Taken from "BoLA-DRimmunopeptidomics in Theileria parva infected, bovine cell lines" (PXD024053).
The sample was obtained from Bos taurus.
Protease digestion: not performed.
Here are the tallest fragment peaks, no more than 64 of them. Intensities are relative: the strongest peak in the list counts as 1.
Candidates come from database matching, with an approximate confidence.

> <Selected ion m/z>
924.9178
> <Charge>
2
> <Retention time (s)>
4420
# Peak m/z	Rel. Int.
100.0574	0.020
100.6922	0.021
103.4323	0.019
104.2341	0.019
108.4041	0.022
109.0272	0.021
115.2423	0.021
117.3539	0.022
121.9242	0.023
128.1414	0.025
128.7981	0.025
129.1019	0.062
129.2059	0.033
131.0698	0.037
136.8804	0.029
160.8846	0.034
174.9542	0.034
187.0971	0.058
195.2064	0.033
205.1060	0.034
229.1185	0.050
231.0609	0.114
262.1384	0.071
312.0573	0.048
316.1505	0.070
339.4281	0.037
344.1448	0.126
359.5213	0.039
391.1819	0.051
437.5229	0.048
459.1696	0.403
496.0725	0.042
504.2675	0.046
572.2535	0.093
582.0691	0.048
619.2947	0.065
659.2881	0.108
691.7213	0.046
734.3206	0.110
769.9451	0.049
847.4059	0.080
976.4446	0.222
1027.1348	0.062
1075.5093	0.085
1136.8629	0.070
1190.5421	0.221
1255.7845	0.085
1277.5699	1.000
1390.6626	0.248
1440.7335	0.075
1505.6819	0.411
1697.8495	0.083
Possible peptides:
1) DDIDLSDVELDDLEKD (secure)
Theoretical neutral mass: 1847.8160 Da; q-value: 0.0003; From protein: Protein disulfide-isomerase A6 (PDIA6, A6QNL5); Organism: Bos taurus; Neutral mass: 1847.821 Da; Order not shown by the fragments: K15-D16
Annotation: 229.12: internal-DI | 231.06: b2 | 262.14: y2 | 316.15: a3 | 344.14: b3 | 391.18: y3 | 459.17: b4 | 504.27: y4 | 572.25: b5 | 619.29: y5 | 659.29: b6 | 734.32: y6 | 847.41: y7 | 976.44: y8 | 1075.51: y9 | 1190.54: y10 | 1277.57: y11 | 1390.66: y12 | 1505.68: y13